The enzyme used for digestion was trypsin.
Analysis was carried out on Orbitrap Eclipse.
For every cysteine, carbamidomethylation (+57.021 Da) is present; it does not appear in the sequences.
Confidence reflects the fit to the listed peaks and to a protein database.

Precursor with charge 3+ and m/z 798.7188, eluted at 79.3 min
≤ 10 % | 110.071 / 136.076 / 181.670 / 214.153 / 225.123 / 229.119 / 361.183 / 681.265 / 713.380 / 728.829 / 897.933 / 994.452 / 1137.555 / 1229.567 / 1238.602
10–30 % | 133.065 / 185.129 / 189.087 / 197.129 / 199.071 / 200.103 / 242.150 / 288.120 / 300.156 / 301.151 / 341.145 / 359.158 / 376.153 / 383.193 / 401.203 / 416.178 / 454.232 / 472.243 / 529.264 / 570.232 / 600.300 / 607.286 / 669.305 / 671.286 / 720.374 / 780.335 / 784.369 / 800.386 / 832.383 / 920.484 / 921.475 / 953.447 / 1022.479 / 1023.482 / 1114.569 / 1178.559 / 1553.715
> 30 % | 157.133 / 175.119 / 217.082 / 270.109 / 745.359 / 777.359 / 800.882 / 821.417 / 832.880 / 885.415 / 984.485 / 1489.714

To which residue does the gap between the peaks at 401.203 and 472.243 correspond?
Subtraction gives 71.040, which matches the residue mass of alanine (A) (71.037).

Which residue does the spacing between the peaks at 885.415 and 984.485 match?
The residue matching the gap of 99.070 is valine (V), residue mass 99.068.

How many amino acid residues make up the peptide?
Number of residues: 21.

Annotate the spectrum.
imm H at 110.071, imm Y at 136.076, a2 at 157.133, y1 at 175.119, b2 at 185.129, internal-DT-CO at 189.087, internal-DT-H2O at 199.071, internal-AQ at 200.103, internal-QI-CO at 214.153, internal-DT at 217.082, internal-ID at 229.119, internal-QI at 242.150, internal-DTA-H2O at 270.109, internal-DTA at 288.120, b3 at 300.156, internal-TAQ at 301.151, y3 at 361.183, internal-PYD at 376.153, b4-H2O at 383.193, b4 at 401.203, internal-DTAQ at 416.178, b5-H2O at 454.232, b5 at 472.243, internal-PYDGH at 570.232, b6 at 600.300, y5-CH4SO at 607.286, internal-PYDGHV at 669.305, y5 at 671.286, b7 at 713.380, y6-CH4SO at 720.374, y12 2+ at 728.829, y13-CH4SO 2+ at 745.359, y13 2+ at 777.359, y6 at 784.369, y7-CH4SO at 821.417, y14-H2O 2+ at 832.383, y14-NH3 2+ at 832.880, y7 at 885.415, y15 2+ at 897.933, b9-H2O at 920.484, b9-NH3 at 921.475, y16-NH3 2+ at 953.447, y8 at 984.485, y10-CH4SO at 1114.569, y10 at 1178.559, y13-CH4SO at 1489.714, y13 at 1553.715

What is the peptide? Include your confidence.
AIDTAQIQPYDGHVTLYM(ox)ADR
Certainty: confident, 99%
Competing matches: none in contention

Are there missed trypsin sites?
No missed cleavages.